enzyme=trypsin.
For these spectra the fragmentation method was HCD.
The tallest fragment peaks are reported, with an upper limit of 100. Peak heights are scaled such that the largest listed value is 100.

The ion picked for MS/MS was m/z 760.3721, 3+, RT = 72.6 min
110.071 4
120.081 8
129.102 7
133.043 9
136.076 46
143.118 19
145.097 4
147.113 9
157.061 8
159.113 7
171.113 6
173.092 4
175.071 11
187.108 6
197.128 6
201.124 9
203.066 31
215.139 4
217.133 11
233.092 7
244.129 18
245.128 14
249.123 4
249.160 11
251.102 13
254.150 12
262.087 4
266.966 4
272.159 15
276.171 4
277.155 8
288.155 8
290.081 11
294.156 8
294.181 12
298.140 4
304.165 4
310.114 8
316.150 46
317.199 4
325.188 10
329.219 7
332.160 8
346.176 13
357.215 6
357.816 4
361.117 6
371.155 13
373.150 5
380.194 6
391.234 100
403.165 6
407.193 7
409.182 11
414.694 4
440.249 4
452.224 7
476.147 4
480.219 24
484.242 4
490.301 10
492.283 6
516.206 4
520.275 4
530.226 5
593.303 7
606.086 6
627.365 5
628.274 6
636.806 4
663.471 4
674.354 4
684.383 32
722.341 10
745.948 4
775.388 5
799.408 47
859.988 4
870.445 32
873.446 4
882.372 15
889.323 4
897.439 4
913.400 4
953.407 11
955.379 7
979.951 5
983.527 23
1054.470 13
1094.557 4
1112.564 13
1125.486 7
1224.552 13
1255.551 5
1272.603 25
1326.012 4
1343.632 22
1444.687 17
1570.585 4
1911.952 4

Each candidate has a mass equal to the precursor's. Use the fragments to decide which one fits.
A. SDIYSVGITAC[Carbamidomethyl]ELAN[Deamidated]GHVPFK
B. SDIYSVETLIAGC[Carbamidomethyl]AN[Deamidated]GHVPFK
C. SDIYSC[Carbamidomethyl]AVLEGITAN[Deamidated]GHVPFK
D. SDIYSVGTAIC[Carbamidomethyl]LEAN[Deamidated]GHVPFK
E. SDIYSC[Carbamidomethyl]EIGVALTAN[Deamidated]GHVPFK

A, i.e. SDIYSVGITAC[Carbamidomethyl]ELAN[Deamidated]GHVPFK.

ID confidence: high
Peak identities: 110.071 is imm. H, 120.081 is imm. F, 129.102 is y(1)-18, 133.043 is imm. C(cam), 136.076 is imm. Y, 143.118 is int(GI-28), 145.097 is int(TA-28), 147.113 is y(1), 159.113 is int(SV-28), 171.113 is int(GI), 173.092 is int(TA), 175.071 is a(2), 187.108 is int(SV), 197.128 is int(VP), 203.066 is b(2), 215.139 is int(IT), 217.133 is int(PF-28), 233.092 is int(YS-18), 244.129 is int(SVG), 245.128 is int(PF), 251.102 is int(YS), 254.150 is int(GIT-18), 262.087 is int(C[Carbamidomethyl]E-28), 272.159 is int(GIT), 276.171 is y(2)-18, 277.155 is y(2)-17, 288.155 is a(3), 290.081 is int(C[Carbamidomethyl]E), 294.156 is int(GHV), 294.181 is y(2), 298.140 is b(3)-18, 310.114 is int(N[Deamidated]GH), 316.150 is b(3), 357.215 is int(SVGI), 361.117 is int(AC[Carbamidomethyl]E), 391.234 is y(3), 403.165 is int(C[Carbamidomethyl]EL), 407.193 is int(YSVG), 409.182 is int(N[Deamidated]GHV), 490.301 is y(4), 627.365 is y(5), 636.806 is y(11)^2, 684.383 is y(6), 722.341 is b(7), 799.408 is y(7), 870.445 is y(8), 983.527 is y(9), 1094.557 is y(10)-18, 1112.564 is y(10), 1272.603 is y(11), 1343.632 is y(12), 1444.687 is y(13)